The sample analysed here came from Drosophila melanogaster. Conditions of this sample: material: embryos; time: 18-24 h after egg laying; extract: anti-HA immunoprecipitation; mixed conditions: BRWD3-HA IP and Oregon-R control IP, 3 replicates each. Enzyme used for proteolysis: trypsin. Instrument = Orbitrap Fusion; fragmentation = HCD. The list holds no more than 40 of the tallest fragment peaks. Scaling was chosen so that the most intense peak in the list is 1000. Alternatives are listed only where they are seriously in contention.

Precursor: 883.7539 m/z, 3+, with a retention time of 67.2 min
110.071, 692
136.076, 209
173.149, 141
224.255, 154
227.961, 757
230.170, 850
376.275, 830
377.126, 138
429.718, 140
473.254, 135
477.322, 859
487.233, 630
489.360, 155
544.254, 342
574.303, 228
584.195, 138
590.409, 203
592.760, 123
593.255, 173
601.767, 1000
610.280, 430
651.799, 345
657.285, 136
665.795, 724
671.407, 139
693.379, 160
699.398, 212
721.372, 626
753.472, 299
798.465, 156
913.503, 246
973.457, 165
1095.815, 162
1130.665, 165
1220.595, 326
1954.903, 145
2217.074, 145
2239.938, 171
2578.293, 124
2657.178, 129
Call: (+229.16)-NETFHDNDQVFC(+57.02)C(+57.02)YITK(+229.16), probability 99%
Mods: a TMT 6/10/11-plex tag on the N-terminus, carbamidomethylation on C12, carbamidomethylation on C13 and a TMT 6/10/11-plex tag on K17
Theoretical neutral mass: 2648.2405 Da
Matched intensity: 70%
Cleavages seen: 14 of 16
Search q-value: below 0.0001
Precursor neutral mass: 2648.240 Da
Residues whose order the peaks leave open: N1-E2, F11-C12
Peak assignments:
  601.767 b8++
  477.322 y2
  230.170 intact tag
  376.275 y1
  665.795 b9++
  110.071 imm(H)
  487.233 b6++
  721.372 b4
  544.254 b7++
  1220.595 y7
  753.472 y4
  913.503 y5
  574.303 b3
  136.076 imm(Y)
  590.409 y3
  593.255 b8-NH3++
  973.457 b6
  693.379 a4
  429.718 b5++
  657.285 b9-NH3++
  473.254 b2
  592.760 b8-H2O++